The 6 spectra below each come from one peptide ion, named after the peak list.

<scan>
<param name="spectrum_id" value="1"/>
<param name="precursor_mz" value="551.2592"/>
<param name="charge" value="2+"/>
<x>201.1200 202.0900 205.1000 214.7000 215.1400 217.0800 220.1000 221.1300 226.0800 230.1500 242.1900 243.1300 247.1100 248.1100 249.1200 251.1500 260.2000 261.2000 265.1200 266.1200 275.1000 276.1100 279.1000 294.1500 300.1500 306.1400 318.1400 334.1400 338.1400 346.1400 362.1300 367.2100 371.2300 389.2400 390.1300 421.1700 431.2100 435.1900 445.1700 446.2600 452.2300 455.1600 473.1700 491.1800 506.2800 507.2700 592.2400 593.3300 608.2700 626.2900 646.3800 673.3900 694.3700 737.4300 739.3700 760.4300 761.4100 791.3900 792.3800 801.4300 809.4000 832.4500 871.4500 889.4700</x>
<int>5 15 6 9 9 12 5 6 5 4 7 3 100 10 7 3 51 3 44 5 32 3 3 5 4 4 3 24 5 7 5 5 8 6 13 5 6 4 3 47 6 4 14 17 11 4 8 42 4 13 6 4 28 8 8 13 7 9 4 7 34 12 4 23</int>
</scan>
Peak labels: 260.2000 [y2 +LK] | 389.2400 [y3 +E] | 446.2600 [y4 +G] | 593.3300 [y5 +F] | 694.3700 [y6 +T] | 809.4000 [y7 +D] | 371.2300 [y3-H2O] | 791.3900 [y7-H2O] | 792.3800 [y7-NH3] | 275.1000 [b2-H2O] | 390.1300 [b3-H2O] | 491.1800 [b4-H2O] | 265.1200 [a2] | 217.0800 [DT internal] | 279.1000 [YD internal] | 334.1400 [FGE internal] | 421.1700 [DTFG internal] | 435.1900 [TFGE internal]
Peptide: EYDTFGELK, very strong
Modified residues: none | Explained intensity: 48% | Peptide ends: one end was not made by the enzyme

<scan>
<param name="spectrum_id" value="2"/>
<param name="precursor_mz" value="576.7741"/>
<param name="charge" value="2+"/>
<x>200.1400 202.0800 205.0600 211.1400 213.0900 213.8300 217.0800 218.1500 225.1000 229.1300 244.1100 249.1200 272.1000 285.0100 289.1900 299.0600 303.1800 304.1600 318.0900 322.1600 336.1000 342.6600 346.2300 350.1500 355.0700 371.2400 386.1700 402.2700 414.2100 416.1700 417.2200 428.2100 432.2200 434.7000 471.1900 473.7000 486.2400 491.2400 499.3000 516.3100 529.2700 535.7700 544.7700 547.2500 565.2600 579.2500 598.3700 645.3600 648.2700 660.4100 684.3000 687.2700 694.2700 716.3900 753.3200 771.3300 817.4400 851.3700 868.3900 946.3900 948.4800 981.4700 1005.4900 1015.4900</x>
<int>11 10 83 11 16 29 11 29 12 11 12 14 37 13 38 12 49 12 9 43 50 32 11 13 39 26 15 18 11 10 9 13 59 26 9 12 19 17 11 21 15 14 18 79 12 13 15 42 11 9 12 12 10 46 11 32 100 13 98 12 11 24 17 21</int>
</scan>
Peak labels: 218.1500 [y2 +AK] | 289.1900 [y3 +A] | 402.2700 [y4 +L] | 516.3100 [y5 +N] | 645.3600 [y6 +E] | 716.3900 [y7 +A] | 817.4400 [y8 +T] | 948.4800 [y9 +M] | 1005.4900 [y10 +G] | 336.1000 [b3 +M[+15.9949]GM] | 200.1400 [y2-H2O] | 318.0900 [b3-H2O] | 687.2700 [b7-CH4SO] | 544.7700 [parent-CH4SO^2+] | 428.2100 [AENL internal]
Peptide: M[+15.9949]GMTAENLAAK, very strong
Modified residues: oxidation on M1 | Explained intensity: 28% | Peptide ends: one end was not made by the enzyme

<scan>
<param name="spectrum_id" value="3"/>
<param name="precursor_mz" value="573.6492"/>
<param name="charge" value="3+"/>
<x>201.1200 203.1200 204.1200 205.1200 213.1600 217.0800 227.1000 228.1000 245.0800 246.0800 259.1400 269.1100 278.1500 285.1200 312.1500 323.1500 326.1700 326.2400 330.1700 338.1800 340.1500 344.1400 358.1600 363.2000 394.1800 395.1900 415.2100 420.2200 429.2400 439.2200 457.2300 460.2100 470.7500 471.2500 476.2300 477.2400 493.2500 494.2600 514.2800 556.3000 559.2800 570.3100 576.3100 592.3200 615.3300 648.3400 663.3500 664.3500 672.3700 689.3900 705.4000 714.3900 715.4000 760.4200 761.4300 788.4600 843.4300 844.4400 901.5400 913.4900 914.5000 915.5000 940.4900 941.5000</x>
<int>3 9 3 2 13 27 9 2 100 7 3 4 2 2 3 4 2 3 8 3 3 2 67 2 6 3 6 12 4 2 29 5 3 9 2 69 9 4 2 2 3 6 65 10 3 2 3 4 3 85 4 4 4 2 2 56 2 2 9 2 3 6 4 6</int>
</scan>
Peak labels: 278.1500 [y2 +MK] | 415.2100 [y3 +H] | 514.2800 [y4 +V] | 615.3300 [y5 +T] | 714.3900 [y6 +V] | 843.4300 [y7 +E] | 940.4900 [y8 +P] | 470.7500 [y8^2+] | 761.4300 [y14^2+] | 323.1500 [b3 +GHQ] | 394.1800 [b4 +A] | 493.2500 [b5 +V] | 592.3200 [b6 +V] | 705.4000 [b7 +L] | 476.2300 [b5-NH3] | 471.2500 [y8^2+ M+1] | 715.4000 [y6 M+1] | 844.4400 [y7 M+1] | 941.5000 [y8 M+1]
Peptide: GHQAVVLAPEVTVHMK via the M+3 peak, strong
Modified residues: none | Explained intensity: 11%

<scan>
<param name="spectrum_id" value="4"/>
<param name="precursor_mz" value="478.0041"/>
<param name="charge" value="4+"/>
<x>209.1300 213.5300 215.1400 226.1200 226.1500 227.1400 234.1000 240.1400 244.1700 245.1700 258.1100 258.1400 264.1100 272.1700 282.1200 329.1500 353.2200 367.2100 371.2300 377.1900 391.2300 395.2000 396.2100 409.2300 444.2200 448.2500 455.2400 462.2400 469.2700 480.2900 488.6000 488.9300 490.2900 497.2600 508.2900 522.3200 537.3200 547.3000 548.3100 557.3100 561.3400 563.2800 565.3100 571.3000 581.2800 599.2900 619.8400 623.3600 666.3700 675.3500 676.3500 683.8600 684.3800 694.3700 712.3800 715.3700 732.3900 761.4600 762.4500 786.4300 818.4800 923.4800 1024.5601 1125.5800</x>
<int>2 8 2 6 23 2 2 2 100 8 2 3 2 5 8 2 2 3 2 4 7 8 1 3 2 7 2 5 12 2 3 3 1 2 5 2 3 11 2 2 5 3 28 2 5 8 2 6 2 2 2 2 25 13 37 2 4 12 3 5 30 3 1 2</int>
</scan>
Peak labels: 272.1700 [y2 +PR] | 409.2300 [y3 +H] | 522.3200 [y4 +I] | 623.3600 [y5 +T] | 786.4300 [y6 +Y] | 923.4800 [y7 +H] | 462.2400 [y7^2+] | 1125.5800 [y9 +TT] | 619.8400 [y10^2+ +I] | 683.8600 [y11^2+ +Q] | 732.3900 [y12^2+ +P] | 488.6000 [y12^3+] | 675.3500 [y11-NH3^2+] | 258.1100 [b3-H2O] | 329.1500 [b4-H2O] | 488.9300 [y12^3+ M+1]
Peptide: STSAVPQITTHYTIHPR, strong
Modified residues: none | Explained intensity: 10% | Peptide ends: one end was not made by the enzyme

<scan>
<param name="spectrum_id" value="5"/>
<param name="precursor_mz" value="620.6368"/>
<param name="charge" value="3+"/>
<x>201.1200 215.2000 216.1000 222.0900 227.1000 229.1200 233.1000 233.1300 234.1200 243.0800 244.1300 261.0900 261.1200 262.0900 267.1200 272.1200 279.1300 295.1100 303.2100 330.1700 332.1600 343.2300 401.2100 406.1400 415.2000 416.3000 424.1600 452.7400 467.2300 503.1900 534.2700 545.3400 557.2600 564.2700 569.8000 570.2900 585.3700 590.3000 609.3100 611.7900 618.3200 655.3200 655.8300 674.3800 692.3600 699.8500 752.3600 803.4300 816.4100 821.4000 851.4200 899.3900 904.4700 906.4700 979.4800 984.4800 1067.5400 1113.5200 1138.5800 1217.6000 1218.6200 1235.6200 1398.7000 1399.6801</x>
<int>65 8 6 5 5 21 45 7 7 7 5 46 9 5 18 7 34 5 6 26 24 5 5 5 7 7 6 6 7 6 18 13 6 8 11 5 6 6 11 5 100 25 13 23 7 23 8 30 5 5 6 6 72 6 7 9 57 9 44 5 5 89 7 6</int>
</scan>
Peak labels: 303.2100 [y2 +KR] | 416.3000 [y3 +L] | 545.3400 [y4 +E] | 674.3800 [y5 +E] | 803.4300 [y6 +E] | 904.4700 [y7 +T] | 452.7400 [y7^2+] | 1067.5400 [y8 +Y] | 534.2700 [y8^2+] | 1138.5800 [y9 +A] | 569.8000 [y9^2+] | 1235.6200 [y10 +P] | 618.3200 [y10^2+] | 1398.7000 [y11 +Y] | 699.8500 [y11^2+] | 201.1200 [b2 +TV] | 330.1700 [b3 +E] | 1217.6000 [y10-H2O] | 1218.6200 [y10-NH3] | 609.3100 [y10-H2O^2+] | 229.1200 [VE internal] | 243.0800 [EM-H2O internal] | 261.0900 [EM internal] | 295.1100 [MY internal] | 332.1600 [YPA internal]
Peptide: TVEMYPAYTEEELKR via the M+1 peak, very strong
Modified residues: none | Explained intensity: 67%

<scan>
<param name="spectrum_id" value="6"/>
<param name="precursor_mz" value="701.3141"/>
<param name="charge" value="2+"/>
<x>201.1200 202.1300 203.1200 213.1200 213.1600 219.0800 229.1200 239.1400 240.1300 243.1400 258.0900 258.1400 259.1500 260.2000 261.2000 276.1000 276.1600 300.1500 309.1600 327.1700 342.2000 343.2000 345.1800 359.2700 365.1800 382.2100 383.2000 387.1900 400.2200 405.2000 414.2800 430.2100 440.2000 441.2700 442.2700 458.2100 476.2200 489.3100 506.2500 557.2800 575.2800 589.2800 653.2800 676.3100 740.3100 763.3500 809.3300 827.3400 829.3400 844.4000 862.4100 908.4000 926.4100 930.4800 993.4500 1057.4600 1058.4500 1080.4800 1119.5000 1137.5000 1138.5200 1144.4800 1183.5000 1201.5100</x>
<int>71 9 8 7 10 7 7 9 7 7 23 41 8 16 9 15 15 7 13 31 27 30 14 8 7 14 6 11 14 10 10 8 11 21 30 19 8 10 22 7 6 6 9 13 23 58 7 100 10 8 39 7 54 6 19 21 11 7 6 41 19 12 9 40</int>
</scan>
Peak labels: 276.1600 [y2 +EK] | 405.2000 [y3 +E] | 506.2500 [y4 +T] | 653.2800 [y5 +M[+15.9949]] | 740.3100 [y6 +S] | 827.3400 [y7 +S] | 926.4100 [y8 +V] | 1057.4600 [y9 +M] | 1144.4800 [y10 +S] | 1201.5100 [y11 +G] | 201.1200 [b2 +SL] | 258.1400 [b3 +G] | 345.1800 [b4 +S] | 476.2200 [b5 +M] | 575.2800 [b6 +V] | 387.1900 [y3-H2O] | 589.2800 [y5-CH4SO] | 676.3100 [y6-CH4SO] | 763.3500 [y7-CH4SO] | 809.3300 [y7-H2O] | 862.4100 [y8-CH4SO] | 908.4000 [y8-H2O] | 993.4500 [y9-CH4SO] | 1080.4800 [y10-CH4SO] | 1137.5000 [y11-CH4SO] | 1183.5000 [y11-H2O] | 240.1300 [b3-H2O] | 327.1700 [b4-H2O] | 458.2100 [b5-H2O] | 557.2800 [b6-H2O] | 219.0800 [SM internal] | 258.0900 [GSM-H2O internal] | 276.1000 [GSM internal]
Peptide: SLGSMVSSM[+15.9949]TEEK, very strong
Modified residues: oxidation on M9 | Explained intensity: 68% | Peptide ends: one end was not made by the enzyme

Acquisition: In terms of species, the sample is from Rattus norvegicus. The study compares the hepatotoxicity of 3-n-butylphthalide and its major metabolites in primary human and rat hepatocytes, and maps covalent protein adducts formed by the reactive metabolite 3-OH-NBP. It also tests whether glutathione or N-acetylcysteine reduces these adducts. The single deposited run appears to be a control sample from rat hepatocytes. Primary rat hepatocyte proteins digested and analysed by LC-MS/MS on a Q Exactive HF-X to identify 3-OH-NBP-modified Cys, Lys and Ser sites. Proteolysis was carried out with trypsin. Mass spectrometer used: Q Exactive HF-X.